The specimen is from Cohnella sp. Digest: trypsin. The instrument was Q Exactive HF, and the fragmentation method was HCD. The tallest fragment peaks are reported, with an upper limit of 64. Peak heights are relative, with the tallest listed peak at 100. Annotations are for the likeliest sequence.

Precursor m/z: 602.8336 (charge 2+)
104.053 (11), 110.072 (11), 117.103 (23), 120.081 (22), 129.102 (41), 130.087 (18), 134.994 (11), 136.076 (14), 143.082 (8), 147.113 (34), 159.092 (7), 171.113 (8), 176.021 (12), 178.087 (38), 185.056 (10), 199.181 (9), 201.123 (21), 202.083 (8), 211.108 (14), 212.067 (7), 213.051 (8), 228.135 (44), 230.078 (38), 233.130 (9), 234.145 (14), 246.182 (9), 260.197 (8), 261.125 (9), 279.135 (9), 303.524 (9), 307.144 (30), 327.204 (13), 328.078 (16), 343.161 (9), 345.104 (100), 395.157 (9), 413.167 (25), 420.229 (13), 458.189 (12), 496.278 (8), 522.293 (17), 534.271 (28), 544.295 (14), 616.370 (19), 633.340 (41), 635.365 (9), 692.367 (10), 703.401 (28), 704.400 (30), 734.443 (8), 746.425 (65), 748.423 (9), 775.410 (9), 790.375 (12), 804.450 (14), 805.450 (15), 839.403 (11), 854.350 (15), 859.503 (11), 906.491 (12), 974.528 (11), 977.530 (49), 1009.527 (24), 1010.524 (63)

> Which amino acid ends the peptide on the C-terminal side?
It is lysine (K).

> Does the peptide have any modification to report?
None to report.

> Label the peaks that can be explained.
120.081 Imm-F, 129.102 y1-H2O, 130.087 y1-NH3, 147.113 y1, 211.108 b2-NH3, 228.135 b2, 522.293 y4, 544.295 y10-H2O^2+, 734.443 y6, 906.491 y8, 977.530 y9

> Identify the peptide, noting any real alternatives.
VQAGDVIFVEK (98%)

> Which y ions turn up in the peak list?
y1, y4, y6, y8 and y9.